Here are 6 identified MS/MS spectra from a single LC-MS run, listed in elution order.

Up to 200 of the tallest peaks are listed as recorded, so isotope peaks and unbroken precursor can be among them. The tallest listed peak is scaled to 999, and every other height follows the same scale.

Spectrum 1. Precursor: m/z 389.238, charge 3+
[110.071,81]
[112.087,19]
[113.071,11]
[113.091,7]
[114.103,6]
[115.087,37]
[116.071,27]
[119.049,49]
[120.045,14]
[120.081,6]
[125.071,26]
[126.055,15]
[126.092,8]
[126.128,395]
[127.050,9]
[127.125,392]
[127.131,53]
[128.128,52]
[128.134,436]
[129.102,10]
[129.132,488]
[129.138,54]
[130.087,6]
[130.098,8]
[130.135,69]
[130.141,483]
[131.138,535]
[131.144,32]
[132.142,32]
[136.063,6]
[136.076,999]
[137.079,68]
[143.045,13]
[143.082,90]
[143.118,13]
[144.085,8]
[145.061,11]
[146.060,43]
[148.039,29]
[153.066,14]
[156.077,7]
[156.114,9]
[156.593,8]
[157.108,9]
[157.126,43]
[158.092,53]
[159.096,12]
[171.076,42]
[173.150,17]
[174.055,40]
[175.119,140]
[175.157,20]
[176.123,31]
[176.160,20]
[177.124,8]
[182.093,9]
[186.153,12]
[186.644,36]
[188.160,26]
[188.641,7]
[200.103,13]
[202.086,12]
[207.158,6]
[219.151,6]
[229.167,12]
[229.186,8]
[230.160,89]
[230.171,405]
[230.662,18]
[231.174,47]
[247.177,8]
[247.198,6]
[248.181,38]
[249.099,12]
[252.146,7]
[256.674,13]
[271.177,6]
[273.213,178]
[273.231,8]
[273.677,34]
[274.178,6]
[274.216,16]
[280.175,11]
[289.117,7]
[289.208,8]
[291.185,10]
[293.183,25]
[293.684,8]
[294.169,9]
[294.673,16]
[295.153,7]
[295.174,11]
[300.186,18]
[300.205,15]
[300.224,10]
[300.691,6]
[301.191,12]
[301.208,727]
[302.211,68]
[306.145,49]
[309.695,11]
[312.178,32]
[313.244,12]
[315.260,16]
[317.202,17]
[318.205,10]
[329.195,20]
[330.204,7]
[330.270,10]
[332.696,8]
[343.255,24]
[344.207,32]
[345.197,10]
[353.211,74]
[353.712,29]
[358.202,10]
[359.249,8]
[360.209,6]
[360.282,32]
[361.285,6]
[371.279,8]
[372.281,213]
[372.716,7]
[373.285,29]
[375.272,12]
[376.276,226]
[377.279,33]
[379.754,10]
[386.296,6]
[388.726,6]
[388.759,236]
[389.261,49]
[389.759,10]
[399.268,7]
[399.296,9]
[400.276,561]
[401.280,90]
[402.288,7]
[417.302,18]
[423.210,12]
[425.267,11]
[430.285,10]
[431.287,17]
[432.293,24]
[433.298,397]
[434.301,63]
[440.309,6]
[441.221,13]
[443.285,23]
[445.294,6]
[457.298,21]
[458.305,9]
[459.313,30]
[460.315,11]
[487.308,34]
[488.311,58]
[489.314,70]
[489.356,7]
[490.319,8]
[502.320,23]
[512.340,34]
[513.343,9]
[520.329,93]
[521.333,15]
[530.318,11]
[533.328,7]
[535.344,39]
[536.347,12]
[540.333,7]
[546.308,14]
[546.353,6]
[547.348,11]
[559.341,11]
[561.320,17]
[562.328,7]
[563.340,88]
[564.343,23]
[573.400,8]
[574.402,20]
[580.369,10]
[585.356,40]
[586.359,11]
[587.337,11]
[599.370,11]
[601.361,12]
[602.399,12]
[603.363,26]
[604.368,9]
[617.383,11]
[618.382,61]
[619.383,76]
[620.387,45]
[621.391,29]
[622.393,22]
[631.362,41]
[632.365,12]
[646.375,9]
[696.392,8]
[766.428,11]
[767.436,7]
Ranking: {"(tmt)-AVYT(-h2o)SGK(tmt)": "fairly high, 90%"}
PTMs: a TMT 6/10/11-plex tag on the N-terminus, dehydration on T4 and a TMT 6/10/11-plex tag on K7 | Elemental formula: C48[13C]8H90N10[15N]2O14 | Explained intensity: 72% | From protein: DNA replication licensing factor MCM6 (MCM6, Q14566)
Fragment matches:
376.276: y1
188.641: y1^2
433.298: y2
520.329: y3
603.363: y4
766.428: y5
301.208: b1
400.276: b2
563.340: b3
646.375: b4
359.249: y1-17
502.320: y3-18
585.356: y4-18
293.183: y4-18^2
273.213: a1
372.281: a2
535.344: a3
618.382: a4
127.050: int. SG-18
143.082: int. T(-h2o)S-28
145.061: int. SG
153.066: int. T(-h2o)S-18
171.076: int. T(-h2o)S
136.076: Imm-Y
230.171: intact tag
126.128: reporter
127.125: reporter
127.131: reporter
128.128: reporter
128.134: reporter
129.132: reporter
129.138: reporter
130.135: reporter
130.141: reporter
131.138: reporter
131.144: reporter
132.142: reporter isotope
137.079: Imm-Y isotope
144.085: int. T(-h2o)S-28 isotope
231.174: intact tag isotope
293.684: y4-18^2 isotope
302.211: b1 isotope
373.285: a2 isotope
377.279: y1 isotope
401.280: b2 isotope
434.301: y2 isotope
521.333: y3 isotope
536.347: a3 isotope
564.343: b3 isotope
586.359: y4-18 isotope
604.368: y4 isotope
767.436: y5 isotope

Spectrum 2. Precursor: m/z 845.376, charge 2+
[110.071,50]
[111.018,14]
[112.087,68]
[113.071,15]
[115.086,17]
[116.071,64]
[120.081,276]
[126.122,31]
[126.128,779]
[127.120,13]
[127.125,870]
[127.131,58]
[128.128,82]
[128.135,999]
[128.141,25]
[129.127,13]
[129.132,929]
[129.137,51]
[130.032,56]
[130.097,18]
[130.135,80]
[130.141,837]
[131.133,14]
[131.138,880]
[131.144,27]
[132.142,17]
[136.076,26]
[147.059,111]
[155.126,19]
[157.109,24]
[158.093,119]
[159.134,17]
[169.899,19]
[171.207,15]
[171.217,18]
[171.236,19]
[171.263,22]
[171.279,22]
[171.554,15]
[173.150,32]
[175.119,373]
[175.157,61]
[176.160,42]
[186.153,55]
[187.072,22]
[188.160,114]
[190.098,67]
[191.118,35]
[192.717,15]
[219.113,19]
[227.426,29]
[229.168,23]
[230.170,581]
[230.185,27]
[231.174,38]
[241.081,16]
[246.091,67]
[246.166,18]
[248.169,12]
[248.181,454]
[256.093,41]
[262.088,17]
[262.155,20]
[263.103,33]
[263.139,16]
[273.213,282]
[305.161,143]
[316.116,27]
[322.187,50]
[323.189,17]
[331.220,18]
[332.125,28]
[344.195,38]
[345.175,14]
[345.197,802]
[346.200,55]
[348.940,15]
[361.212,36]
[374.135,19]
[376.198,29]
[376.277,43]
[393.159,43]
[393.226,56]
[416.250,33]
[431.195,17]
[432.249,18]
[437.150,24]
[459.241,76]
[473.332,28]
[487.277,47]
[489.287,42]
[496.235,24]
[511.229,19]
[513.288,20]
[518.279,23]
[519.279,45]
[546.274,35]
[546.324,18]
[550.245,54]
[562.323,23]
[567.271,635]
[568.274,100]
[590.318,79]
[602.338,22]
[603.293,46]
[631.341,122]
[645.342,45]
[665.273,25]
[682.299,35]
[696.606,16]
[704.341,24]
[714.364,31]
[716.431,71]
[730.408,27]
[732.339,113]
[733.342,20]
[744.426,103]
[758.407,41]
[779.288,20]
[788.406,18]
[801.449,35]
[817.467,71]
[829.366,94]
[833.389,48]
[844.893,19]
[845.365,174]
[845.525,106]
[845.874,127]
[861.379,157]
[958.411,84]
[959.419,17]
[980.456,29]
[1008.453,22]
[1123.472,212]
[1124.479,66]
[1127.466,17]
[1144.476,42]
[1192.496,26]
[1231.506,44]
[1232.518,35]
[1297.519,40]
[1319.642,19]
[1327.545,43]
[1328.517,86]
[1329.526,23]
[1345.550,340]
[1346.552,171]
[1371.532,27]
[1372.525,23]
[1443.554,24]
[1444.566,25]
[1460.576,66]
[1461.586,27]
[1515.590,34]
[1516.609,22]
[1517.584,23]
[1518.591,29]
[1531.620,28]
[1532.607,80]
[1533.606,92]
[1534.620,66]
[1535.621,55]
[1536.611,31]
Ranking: {"[+229.1629]-N[+0.9840]NSGEEFDC[+71.0371]AFR": "fairly high, 90%"}
From protein: RNA cytosine C(5)-methyltransferase NSUN2 (NSUN2, Q08J23)
Fragment matches:
175.119: y1
322.187: y2
393.226: y3
567.271: y4
682.299: y5
829.366: y6
958.411: y7
1144.476: y9
1231.506: y10
1345.550: y11
345.197: b1
459.241: b2
546.274: b3
603.293: b4
732.339: b5
861.379: b6
1008.453: b7
1123.472: b8
1297.519: b9
157.109: y1-18
158.093: y1-17
305.161: y2-17
376.198: y3-17
550.245: y4-17
665.273: y5-17
1327.545: y11-18
1328.517: y11-17
518.279: a3
704.341: a5
833.389: a6
980.456: a7
187.072: int. GE
191.118: int. AF-28
219.113: int. AF
246.091: int. C[+71.0371]A
263.103: int. FD
316.116: int. GEE
393.159: int. C[+71.0371]AF
437.150: int. FDC[+71.0371]
112.087: Imm-R-17
120.081: Imm-F
230.170: intact tag
126.122: reporter
126.128: reporter
127.120: reporter
127.125: reporter
127.131: reporter
128.128: reporter
128.135: reporter
128.141: reporter
129.127: reporter
129.132: reporter
129.137: reporter
130.135: reporter
130.141: reporter
131.133: reporter
131.138: reporter
131.144: reporter
132.142: reporter isotope
231.174: intact tag isotope
323.189: y2 isotope
346.200: b1 isotope
568.274: y4 isotope
733.342: b5 isotope
959.419: y7 isotope
1124.479: b8 isotope
1232.518: y10 isotope
1329.526: y11-17 isotope
1346.552: y11 isotope

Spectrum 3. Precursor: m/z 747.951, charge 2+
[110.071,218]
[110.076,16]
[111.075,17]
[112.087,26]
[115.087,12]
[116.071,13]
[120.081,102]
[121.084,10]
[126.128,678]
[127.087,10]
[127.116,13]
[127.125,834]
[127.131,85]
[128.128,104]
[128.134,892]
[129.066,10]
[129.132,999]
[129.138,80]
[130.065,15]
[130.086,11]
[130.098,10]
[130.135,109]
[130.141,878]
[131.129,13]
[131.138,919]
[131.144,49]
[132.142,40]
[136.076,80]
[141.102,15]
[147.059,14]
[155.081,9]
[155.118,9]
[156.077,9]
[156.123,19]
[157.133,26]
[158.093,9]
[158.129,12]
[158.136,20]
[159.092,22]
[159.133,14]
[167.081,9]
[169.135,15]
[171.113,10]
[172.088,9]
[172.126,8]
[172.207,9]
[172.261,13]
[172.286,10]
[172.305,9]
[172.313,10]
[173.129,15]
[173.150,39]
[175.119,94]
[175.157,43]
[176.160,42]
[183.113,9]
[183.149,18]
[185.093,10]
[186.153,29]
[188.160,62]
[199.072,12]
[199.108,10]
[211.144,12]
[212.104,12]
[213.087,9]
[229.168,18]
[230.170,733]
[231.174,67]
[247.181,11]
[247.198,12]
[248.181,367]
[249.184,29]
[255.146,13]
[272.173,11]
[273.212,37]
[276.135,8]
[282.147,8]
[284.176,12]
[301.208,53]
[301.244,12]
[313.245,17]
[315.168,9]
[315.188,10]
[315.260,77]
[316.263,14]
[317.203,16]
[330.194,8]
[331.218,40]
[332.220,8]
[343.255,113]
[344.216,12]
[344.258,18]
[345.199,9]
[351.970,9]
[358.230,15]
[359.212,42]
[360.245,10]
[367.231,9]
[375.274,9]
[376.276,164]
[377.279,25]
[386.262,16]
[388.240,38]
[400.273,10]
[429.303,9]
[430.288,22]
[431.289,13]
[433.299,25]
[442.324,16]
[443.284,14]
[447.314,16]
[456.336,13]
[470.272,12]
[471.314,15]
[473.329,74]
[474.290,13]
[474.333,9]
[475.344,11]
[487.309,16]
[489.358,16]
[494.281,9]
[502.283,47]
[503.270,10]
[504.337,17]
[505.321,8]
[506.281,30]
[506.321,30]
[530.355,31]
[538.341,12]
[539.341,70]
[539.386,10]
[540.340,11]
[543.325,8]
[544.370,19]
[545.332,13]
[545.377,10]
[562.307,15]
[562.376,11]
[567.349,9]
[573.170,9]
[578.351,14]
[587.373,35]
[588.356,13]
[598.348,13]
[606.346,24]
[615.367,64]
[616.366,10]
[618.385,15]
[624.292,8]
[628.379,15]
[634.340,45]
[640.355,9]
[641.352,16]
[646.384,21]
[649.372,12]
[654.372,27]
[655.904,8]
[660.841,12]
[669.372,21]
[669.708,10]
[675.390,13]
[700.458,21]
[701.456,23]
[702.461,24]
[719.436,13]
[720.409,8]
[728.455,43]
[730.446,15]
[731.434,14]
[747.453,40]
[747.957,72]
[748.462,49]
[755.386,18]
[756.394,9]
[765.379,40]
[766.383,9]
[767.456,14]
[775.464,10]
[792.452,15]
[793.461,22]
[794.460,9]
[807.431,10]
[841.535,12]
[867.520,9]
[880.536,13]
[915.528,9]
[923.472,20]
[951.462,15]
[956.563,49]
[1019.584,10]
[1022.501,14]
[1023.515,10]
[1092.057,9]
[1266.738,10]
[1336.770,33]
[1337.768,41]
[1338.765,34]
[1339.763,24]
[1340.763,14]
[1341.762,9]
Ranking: {"(tmt)-ASNLLLN(deam)YK(tmt)": "high, 99%"}
PTMs: a TMT 6/10/11-plex tag on the N-terminus, deamidation on N7 and a TMT 6/10/11-plex tag on K9 | Elemental formula: C63[13C]8H117N13[15N]2O19 | Explained intensity: 68% | From protein: Serine/threonine-protein kinase VRK1 (VRK1, Q99986)
Fragment matches:
376.276: y1
539.341: y2
654.372: y3
767.456: y4
880.536: y5
301.208: b1
388.240: b2
502.283: b3
615.367: b4
728.455: b5
841.535: b6
956.563: b7
273.212: a1
360.245: a2
474.290: a3
587.373: a4
700.458: a5
747.957: p^2
136.076: Imm-Y
230.170: intact tag
126.128: reporter
127.125: reporter
127.131: reporter
128.128: reporter
128.134: reporter
129.132: reporter
129.138: reporter
130.135: reporter
130.141: reporter
131.138: reporter
131.144: reporter
132.142: reporter isotope
231.174: intact tag isotope
377.279: y1 isotope
540.340: y2 isotope
616.366: b4 isotope
748.462: p^2 isotope

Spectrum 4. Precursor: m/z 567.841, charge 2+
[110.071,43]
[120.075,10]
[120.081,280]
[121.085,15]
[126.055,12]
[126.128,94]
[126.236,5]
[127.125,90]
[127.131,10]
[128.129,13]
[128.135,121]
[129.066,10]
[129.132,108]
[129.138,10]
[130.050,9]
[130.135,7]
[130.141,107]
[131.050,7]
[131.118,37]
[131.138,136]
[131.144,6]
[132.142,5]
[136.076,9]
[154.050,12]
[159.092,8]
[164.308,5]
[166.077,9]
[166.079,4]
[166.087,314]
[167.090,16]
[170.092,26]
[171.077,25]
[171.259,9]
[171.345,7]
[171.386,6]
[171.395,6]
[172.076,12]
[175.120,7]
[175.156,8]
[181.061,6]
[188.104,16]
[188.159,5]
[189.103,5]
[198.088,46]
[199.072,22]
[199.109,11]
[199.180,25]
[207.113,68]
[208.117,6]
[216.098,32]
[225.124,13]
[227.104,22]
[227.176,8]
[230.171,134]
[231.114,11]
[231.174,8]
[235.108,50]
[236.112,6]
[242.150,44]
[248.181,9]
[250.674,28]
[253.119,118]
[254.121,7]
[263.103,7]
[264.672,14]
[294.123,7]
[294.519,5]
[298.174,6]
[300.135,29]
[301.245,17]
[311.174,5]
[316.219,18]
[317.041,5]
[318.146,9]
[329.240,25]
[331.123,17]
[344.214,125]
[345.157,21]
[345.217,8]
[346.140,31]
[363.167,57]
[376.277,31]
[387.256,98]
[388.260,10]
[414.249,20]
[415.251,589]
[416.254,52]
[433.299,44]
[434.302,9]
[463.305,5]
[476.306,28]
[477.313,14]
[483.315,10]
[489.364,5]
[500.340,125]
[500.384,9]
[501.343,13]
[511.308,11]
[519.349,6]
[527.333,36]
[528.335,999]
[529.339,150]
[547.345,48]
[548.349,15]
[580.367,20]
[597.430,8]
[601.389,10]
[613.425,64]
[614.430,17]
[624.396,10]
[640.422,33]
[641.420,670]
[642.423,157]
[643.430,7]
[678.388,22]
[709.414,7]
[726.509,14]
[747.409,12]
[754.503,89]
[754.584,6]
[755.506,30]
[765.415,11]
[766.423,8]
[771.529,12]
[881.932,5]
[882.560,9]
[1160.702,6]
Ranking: {"(tmt)-NAIIIQSF": "high, 99%"}
PTMs: a TMT 6/10/11-plex tag on the N-terminus | Elemental formula: C50[13C]4H88N11[15N]O14 | Explained intensity: 82% | From protein: Ubiquitin-protein ligase E3C (UBE3C, Q15386)
Fragment matches:
166.087: y1
253.119: y2
344.214: b1
415.251: b2
528.335: b3
641.420: b4
754.503: b5
882.560: b6
235.108: y2-18
363.167: y3-18
511.308: b3-17
624.396: b4-17
316.219: a1
387.256: a2
500.340: a3
613.425: a4
726.509: a5
188.104: int. QS-28
198.088: int. QS-18
199.180: int. II-28
216.098: int. QS
227.176: int. II
242.150: int. IQ
120.081: Imm-F
230.171: intact tag
126.128: reporter
127.125: reporter
127.131: reporter
128.129: reporter
128.135: reporter
129.132: reporter
129.138: reporter
130.135: reporter
130.141: reporter
131.138: reporter
131.144: reporter
121.085: Imm-F isotope
132.142: reporter isotope
167.090: y1 isotope
231.174: intact tag isotope
236.112: y2-18 isotope
254.121: y2 isotope
345.217: b1 isotope
388.260: a2 isotope
416.254: b2 isotope
501.343: a3 isotope
529.339: b3 isotope
614.430: a4 isotope
642.423: b4 isotope
643.430: b4 2nd isotope
755.506: b5 isotope

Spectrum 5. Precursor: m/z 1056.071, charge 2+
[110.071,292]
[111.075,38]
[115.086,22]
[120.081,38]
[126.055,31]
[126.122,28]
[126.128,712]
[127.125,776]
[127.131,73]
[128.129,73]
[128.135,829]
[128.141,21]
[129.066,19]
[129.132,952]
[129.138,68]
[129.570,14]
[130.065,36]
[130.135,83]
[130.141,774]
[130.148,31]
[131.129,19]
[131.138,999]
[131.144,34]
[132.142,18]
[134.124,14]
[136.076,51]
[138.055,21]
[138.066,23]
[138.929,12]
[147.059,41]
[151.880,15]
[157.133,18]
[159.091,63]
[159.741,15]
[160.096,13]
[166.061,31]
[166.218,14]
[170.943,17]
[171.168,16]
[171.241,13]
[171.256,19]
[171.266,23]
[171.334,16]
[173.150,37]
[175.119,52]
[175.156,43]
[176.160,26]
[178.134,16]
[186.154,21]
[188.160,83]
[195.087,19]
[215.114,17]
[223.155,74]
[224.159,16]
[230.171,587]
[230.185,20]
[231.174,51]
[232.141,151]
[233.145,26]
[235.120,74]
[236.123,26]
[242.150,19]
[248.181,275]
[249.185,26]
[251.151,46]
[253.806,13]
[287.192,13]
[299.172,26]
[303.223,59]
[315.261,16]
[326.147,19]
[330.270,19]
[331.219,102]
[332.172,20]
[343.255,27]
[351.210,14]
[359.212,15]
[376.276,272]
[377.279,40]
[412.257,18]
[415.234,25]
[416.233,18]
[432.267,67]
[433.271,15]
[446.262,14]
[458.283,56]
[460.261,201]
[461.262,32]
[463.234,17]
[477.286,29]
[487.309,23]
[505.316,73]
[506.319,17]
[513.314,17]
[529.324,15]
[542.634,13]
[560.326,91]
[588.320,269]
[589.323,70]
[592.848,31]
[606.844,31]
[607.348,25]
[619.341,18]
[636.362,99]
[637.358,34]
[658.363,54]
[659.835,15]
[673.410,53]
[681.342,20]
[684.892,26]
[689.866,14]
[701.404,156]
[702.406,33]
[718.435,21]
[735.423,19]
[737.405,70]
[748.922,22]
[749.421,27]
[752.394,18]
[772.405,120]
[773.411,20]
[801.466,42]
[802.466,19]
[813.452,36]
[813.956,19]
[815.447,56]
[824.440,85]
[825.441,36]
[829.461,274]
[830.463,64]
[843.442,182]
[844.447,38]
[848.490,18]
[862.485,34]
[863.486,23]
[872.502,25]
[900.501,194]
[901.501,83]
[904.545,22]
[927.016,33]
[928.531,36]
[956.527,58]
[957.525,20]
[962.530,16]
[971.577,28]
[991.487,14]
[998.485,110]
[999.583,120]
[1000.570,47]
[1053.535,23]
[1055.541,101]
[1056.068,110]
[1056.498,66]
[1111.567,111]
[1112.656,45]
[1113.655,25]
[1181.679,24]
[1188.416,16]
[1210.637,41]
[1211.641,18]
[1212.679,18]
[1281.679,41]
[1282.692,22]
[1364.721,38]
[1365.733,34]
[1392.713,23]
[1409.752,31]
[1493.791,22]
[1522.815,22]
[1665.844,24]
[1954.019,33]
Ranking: {"[+229.1629]-TEQLQAVLC[+71.0371]STMEK[+229.1629] picked at isotope +1": "fairly high, 90%"}
From protein: WD repeat-containing protein 18 (WDR18, Q9BV38)
Fragment matches:
376.276: y1
505.316: y2
636.362: y3
737.405: y4
824.440: y5
998.485: y6
1111.567: y7
1210.637: y8
1281.679: y9
1409.752: y10
1522.815: y11
331.219: b1
460.261: b2
588.320: b3
701.404: b4
829.461: b5
900.501: b6
1112.656: b8
487.309: y2-18
619.341: y3-17
1392.713: y10-17
303.223: a1
432.267: a2
560.326: a3
673.410: a4
801.466: a5
872.502: a6
242.150: int. QL
299.172: int. QAV
412.257: int. LQAV
230.171: intact tag
126.122: reporter
126.128: reporter
127.125: reporter
127.131: reporter
128.129: reporter
128.135: reporter
128.141: reporter
129.132: reporter
129.138: reporter
130.135: reporter
130.141: reporter
130.148: reporter
131.138: reporter
131.144: reporter
132.142: reporter isotope
231.174: intact tag isotope
377.279: y1 isotope
433.271: a2 isotope
461.262: b2 isotope
506.319: y2 isotope
589.323: b3 isotope
702.406: b4 isotope
802.466: a5 isotope
825.441: y5 isotope
830.463: b5 isotope
901.501: b6 isotope
1113.655: b8 isotope
1211.641: y8 isotope
1282.692: y9 isotope

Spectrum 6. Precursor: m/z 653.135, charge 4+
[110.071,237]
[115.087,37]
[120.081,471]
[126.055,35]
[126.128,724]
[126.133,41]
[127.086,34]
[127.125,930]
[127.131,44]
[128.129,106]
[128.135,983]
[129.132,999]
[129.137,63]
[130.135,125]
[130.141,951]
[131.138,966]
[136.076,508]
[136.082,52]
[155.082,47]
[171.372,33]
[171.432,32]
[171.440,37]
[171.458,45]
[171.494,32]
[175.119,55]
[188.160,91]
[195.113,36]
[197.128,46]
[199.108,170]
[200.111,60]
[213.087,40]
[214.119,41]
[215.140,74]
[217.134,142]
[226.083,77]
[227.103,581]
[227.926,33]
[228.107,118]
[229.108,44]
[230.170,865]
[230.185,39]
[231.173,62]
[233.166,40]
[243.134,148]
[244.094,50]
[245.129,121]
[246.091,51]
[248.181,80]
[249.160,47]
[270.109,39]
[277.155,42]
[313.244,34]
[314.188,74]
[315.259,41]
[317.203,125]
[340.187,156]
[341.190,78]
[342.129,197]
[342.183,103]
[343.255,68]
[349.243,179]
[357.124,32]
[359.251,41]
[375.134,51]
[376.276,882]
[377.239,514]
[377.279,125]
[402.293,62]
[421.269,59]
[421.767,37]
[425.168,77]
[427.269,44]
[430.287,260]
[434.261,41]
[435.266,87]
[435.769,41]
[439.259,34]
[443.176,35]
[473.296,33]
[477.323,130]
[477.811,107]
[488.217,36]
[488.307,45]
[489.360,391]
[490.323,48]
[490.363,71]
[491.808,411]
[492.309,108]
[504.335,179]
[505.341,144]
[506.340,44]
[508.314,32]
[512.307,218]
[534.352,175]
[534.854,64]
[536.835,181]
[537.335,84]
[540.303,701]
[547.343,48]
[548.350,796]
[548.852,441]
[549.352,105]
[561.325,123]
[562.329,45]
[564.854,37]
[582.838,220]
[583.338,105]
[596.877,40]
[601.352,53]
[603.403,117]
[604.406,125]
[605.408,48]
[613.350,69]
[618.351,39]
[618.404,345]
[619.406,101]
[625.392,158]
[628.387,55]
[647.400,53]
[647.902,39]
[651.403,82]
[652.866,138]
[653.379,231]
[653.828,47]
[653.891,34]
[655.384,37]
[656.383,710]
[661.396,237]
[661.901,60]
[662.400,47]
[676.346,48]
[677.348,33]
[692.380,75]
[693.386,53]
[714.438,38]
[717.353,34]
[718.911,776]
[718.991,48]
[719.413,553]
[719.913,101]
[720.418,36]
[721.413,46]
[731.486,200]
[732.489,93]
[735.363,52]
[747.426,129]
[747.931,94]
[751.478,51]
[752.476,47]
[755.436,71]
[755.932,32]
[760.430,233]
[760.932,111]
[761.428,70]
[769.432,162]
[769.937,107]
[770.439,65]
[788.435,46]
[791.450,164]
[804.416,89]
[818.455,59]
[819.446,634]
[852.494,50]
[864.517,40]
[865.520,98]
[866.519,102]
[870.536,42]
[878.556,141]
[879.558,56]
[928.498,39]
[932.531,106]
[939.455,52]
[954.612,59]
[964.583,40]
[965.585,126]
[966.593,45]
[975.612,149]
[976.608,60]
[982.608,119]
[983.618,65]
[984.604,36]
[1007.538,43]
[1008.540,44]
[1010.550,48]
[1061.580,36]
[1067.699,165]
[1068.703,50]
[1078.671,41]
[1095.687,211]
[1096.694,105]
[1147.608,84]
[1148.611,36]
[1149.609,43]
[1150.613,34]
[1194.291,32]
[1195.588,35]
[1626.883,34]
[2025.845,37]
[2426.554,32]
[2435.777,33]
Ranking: {"[+229.1629]-C[+71.0371]RPVILLPEDTPPFLELK[+229.1629]": "fairly high, 90%"}
From protein: DNA mismatch repair protein Msh6 (MSH6, P52701)
Fragment matches:
376.276: y1
489.360: y2
618.404: y3
731.486: y4
878.556: y5
975.612: y6
488.307: y6^2
536.835: y7^2
435.266: b5^2
982.608: b6
491.808: b6^2
1095.687: b7
548.350: b7^2
596.877: b8^2
661.396: b9^2
718.911: b10^2
769.432: b11^2
359.251: y1-17
852.494: b5-17
965.585: b6-17
1078.671: b7-17
760.430: b11-18^2
954.612: a6
1067.699: a7
340.187: int. LPE
342.129: int. PED
342.183: int. PPF
443.176: int. PEDT
120.081: Imm-F
230.170: intact tag
126.128: reporter
126.133: reporter
127.125: reporter
127.131: reporter
128.129: reporter
128.135: reporter
129.132: reporter
129.137: reporter
130.135: reporter
130.141: reporter
131.138: reporter
231.173: intact tag isotope
341.190: int. LPE isotope
377.279: y1 isotope
435.769: b5^2 isotope
490.363: y2 isotope
492.309: b6^2 isotope
537.335: y7^2 isotope
548.852: b7^2 isotope
549.352: b7^2 2nd isotope
619.406: y3 isotope
661.901: b9^2 isotope
662.400: b9^2 2nd isotope
719.413: b10^2 isotope
719.913: b10^2 2nd isotope
720.418: b10^2 3rd isotope
732.489: y4 isotope
760.932: b11-18^2 isotope
761.428: b11-18^2 2nd isotope
769.937: b11^2 isotope
770.439: b11^2 2nd isotope
879.558: y5 isotope
966.593: b6-17 isotope
976.608: y6 isotope
983.618: b6 isotope
1068.703: a7 isotope
1096.694: b7 isotope

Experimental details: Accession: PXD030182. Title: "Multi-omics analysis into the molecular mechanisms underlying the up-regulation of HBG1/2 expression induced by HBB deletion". Sample species: Homo sapiens. Sample details: strain: HUDEP2; material: cells; mixed conditions: wild type and HBB knockout. The proteins underwent trypsin digestion. Fragmentation by HCD; spectra measured on LTQ Orbitrap.